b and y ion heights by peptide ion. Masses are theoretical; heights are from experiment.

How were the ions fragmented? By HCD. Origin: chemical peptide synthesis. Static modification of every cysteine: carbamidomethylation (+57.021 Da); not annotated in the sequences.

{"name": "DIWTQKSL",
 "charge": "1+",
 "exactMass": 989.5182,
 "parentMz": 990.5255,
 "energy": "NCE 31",
 "moz": [347.2289,516.2453,415.1976,859.4308,576.3351,229.1183,762.4145,475.2875,644.3038],
 "rel_int": [100,91,90,62,55,53,49,37,16],
 "label": ["y3","b4","b3","b7","y5","b2","y6","y4","b5"]}

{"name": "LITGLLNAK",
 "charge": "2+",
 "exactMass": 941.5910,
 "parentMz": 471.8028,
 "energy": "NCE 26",
 "moz": [716.4301,227.1754,615.3824,445.2769,829.5142,332.1928,358.7187,558.3610,328.2231,385.2445],
 "rel_int": [100,20,13,5,5,4,3,3,2,2],
 "label": ["y7","b2","y6","y4","y8","y3","y7(2+)","y5","b3","b4"]}

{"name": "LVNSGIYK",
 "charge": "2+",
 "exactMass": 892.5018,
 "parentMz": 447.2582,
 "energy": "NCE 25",
 "moz": [681.3566,213.1598,780.4250,310.1761,567.3137,480.2816,147.1128,327.2027,390.7162],
 "rel_int": [100,28,15,10,10,4,3,3,1],
 "label": ["y6","b2","y7","y2","y5","y4","y1","b3","y7(2+)"]}